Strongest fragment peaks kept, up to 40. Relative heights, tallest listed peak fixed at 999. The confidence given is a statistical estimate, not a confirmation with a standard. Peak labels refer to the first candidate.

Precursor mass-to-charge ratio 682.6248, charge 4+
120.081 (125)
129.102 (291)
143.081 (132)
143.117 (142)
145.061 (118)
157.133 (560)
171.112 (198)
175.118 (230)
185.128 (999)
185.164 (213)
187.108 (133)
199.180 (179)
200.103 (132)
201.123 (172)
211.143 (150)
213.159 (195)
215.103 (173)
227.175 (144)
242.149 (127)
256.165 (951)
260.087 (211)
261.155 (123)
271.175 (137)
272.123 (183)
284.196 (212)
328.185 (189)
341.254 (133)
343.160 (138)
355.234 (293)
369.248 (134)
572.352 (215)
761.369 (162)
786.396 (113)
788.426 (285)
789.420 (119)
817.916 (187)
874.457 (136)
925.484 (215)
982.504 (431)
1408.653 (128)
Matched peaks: {"185.128": "b2", "256.165": "b3", "157.133": "a2", "982.504": "y9", "355.234": "internal-AALV", "788.426": "y7", "175.118": "y1", "572.352": "y5", "925.484": "y8", "185.164": "internal-LV-CO", "284.196": "internal-ALV", "171.112": "internal-VA", "213.159": "internal-LV", "328.185": "internal-DVL", "817.916": "y15^2", "272.123": "internal-GVD", "199.180": "internal-LL-CO", "215.103": "internal-VD", "761.369": "y14^2", "227.175": "internal-LL", "143.117": "internal-VA-CO", "343.160": "internal-AGVD", "874.457": "y16^2", "369.248": "b4", "187.108": "internal-VD-CO", "341.254": "a4", "143.081": "internal-AA", "200.103": "internal-AAG", "1408.653": "y13", "242.149": "internal-LQ"}
Assignment: IAALVAAGVDVLLIDSSHGHSEGVLQR, probable
PTMs: none
Intensity explained: 83%
Bond coverage: 12 of 26
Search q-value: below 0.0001
Protein's organism: Proteus mirabilis
Order taken from the database: I1-A2, V5-V11, D15-H18, S21-E22, G23-Q26

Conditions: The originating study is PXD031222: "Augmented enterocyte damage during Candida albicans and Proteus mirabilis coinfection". The study's record names Candida albicans and Proteus mirabilis HI4320. The digest was prepared with trypsin. Acquisition instrument: Q Exactive HF.